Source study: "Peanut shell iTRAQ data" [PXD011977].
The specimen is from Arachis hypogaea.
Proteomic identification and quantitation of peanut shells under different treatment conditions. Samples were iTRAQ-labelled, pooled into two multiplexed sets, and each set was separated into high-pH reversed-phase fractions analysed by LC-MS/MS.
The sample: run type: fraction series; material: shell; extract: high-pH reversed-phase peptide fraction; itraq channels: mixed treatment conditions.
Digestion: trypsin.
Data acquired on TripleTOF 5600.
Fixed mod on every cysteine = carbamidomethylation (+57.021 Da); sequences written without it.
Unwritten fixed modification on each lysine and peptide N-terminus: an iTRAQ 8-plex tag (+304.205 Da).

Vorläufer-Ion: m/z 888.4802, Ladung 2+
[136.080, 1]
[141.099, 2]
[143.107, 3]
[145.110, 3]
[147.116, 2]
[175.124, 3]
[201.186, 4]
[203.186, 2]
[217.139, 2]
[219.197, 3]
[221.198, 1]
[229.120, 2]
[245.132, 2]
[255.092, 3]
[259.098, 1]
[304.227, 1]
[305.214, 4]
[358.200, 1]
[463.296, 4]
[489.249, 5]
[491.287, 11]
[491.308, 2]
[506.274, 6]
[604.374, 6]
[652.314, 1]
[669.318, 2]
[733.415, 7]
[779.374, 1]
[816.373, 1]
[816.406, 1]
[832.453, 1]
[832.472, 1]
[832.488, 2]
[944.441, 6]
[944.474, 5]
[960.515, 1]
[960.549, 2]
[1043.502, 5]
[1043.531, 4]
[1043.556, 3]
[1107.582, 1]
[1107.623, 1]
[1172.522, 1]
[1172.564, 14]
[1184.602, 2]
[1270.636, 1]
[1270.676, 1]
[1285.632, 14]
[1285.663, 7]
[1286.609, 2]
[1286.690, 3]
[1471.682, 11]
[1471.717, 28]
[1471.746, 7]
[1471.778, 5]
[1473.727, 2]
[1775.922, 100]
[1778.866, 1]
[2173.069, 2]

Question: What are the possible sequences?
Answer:
1) WIEVGAFYPFSR: 0.99

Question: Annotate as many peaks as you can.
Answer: 506.27 -> y4, 816.41 -> y6, 944.47 -> y8, 1043.53 -> y9, 1172.56 -> y10, 1285.66 -> y11, 491.29 -> b1, 604.37 -> b2, 733.42 -> b3, 832.49 -> b4, 960.55 -> b6, 1107.62 -> b7, 1270.68 -> b8, 489.25 -> y4-NH3, 652.31 -> y5-NH3, 463.30 -> a1, 305.21 -> whole tag

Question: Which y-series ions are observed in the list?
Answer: y4, y6, y8, y9, y10 and y11.

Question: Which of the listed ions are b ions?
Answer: b1, b2, b3, b4, b6, b7 and b8.

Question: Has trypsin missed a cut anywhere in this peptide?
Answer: There are none.

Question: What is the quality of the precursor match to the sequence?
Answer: The error is +6.1 ppm, given a calculated m/z of 888.4747.